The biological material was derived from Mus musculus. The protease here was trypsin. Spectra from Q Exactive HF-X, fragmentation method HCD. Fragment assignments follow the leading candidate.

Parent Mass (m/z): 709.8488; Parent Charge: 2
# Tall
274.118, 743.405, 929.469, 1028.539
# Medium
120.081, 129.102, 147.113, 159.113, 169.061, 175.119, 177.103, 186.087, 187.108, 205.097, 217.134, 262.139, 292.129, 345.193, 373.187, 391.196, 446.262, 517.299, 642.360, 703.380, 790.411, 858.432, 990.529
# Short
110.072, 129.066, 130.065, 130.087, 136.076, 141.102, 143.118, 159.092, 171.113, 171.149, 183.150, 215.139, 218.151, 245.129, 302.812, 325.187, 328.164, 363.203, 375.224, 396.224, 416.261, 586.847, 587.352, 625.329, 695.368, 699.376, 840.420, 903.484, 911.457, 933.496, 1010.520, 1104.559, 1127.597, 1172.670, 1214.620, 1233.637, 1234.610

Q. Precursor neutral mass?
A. First m/z − 1.00728, then × 2: 1417.683 Da.

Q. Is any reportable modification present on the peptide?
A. No reportable modification.

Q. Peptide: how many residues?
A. It has 13 residues.

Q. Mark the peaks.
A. y1+ +K at 147.113; y2+ +D at 262.139; y3+ +L at 375.224; y4+ +A at 446.262; y5+ +A at 517.299; y6+ +W at 703.380; y7+ +S at 790.411; y9+ +SL at 990.529; y10+ +N at 1104.559; b2+ +GQ at 186.087; y1-H2O+ at 129.102; y1-NH3+ at 130.087; b2-NH3+ at 169.061; W immonium at 159.092

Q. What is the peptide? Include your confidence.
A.
1) GQENSLSWAALDK | 99%
Further peaks fit a co-eluting peptide: GFSVVADTPELQR, 2+, precursor 709.87. Ions: y1+ at 175.119; b2+ at 205.097; b3+ at 292.129; b4+ at 391.196; y3+ at 416.261; y5+ at 642.360; y6+ at 743.405; y7+ at 858.432; y8+ at 929.469; y9+ at 1028.539